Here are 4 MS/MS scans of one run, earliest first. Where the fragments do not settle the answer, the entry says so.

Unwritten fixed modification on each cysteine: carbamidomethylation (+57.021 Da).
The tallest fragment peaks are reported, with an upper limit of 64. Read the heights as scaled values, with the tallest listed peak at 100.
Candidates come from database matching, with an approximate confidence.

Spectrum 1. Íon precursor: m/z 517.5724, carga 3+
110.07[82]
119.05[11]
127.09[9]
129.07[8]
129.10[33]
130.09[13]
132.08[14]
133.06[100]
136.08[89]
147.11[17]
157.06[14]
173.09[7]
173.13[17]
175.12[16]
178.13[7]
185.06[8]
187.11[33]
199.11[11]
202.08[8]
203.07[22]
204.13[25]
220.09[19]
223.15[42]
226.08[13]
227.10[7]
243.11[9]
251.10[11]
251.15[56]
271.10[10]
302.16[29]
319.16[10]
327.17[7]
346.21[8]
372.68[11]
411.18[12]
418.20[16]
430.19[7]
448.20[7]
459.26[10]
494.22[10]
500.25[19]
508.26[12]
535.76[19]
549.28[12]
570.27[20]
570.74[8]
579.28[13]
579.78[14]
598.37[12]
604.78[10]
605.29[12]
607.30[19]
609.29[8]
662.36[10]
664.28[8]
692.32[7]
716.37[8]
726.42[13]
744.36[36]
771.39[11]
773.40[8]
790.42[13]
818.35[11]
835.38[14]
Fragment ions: no assignments
Candidate: no confident match

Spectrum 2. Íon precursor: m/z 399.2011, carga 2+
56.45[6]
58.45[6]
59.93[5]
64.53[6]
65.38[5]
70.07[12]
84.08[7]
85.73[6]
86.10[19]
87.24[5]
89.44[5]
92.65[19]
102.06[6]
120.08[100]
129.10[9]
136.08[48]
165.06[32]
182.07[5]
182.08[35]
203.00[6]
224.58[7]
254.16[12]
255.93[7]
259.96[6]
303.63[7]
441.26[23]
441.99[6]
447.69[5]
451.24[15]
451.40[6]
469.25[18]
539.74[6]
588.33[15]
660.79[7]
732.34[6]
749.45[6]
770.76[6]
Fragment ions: no assignments
Candidate: unidentified

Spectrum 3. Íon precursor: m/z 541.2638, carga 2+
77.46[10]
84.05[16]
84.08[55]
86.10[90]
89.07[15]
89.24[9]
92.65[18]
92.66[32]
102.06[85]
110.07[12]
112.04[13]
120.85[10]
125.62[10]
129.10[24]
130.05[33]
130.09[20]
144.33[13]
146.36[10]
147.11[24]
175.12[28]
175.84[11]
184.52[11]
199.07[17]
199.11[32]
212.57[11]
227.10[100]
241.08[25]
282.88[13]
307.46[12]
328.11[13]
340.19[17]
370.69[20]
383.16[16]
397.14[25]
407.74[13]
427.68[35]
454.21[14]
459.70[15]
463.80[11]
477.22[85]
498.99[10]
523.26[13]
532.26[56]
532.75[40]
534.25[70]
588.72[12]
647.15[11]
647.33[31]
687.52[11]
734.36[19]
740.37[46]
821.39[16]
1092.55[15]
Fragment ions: no assignments
Candidate: unassigned

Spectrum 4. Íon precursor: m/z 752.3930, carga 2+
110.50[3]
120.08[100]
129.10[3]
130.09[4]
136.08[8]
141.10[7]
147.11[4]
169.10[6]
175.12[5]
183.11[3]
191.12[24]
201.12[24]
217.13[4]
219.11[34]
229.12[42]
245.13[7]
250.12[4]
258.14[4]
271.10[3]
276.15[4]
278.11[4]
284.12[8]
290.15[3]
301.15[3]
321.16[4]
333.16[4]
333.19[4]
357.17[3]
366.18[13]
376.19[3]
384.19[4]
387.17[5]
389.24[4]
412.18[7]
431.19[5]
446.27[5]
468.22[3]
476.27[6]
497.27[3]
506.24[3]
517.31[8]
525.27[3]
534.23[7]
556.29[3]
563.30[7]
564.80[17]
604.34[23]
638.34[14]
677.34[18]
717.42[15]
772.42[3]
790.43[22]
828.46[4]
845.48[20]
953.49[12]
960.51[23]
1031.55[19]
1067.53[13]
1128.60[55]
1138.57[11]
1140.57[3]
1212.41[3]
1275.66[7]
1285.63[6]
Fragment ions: no assignments
Candidate: no peptide assigned
Part of the spectrum fits: FAFANYINSSLEK (2+), giving y1 = 147.11, b2 = 219.11, y2 = 276.15, b3 = 366.18, y3 = 389.24, y4 = 476.27, y5 = 563.30, y6 = 677.34, y7 = 790.43, y8 = 953.49, y9 = 1067.53, y10 = 1138.57

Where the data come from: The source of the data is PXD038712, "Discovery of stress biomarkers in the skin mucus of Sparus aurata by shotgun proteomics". Sample species: Sparus aurata. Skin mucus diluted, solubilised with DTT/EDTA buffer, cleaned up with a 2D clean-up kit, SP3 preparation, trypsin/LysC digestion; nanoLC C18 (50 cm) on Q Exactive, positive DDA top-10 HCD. Recorded for this sample: material: skin mucus; treatment: hypoxia. Protein digestion was performed with trypsin. For these measurements the instrument was Q Exactive.